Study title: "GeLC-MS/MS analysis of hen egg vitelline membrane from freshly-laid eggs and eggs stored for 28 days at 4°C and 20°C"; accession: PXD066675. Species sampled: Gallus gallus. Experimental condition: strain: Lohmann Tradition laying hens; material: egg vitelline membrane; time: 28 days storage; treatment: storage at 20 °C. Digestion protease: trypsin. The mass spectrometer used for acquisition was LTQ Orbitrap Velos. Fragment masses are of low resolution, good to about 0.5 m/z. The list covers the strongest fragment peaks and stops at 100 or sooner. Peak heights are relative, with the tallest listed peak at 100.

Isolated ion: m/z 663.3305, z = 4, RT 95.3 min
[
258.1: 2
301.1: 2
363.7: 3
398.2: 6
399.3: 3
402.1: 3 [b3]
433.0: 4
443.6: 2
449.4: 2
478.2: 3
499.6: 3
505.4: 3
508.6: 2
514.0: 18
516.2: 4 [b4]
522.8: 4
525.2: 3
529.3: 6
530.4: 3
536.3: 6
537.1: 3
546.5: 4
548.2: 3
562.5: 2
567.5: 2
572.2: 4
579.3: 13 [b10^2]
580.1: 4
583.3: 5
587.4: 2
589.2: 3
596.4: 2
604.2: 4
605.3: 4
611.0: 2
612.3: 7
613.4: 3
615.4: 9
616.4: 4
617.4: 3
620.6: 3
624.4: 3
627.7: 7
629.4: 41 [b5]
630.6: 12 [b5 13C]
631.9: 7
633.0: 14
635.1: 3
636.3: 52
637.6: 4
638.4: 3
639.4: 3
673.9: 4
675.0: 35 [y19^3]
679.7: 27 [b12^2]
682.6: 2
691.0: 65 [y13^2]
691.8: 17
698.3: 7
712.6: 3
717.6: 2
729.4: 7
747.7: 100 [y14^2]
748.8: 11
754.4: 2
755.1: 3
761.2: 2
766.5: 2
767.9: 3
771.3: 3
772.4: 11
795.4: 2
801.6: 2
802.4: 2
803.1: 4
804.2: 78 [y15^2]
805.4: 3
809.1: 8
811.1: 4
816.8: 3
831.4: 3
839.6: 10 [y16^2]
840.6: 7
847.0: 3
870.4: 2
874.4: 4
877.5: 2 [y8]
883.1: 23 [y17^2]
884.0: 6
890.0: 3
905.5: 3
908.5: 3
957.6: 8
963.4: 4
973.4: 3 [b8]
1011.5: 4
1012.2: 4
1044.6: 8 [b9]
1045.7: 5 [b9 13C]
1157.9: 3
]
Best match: NLC(+71.04)NIPC(+57.02)SALLSSDITASVNC(+57.02)AKK
Estimated confidence: more likely than not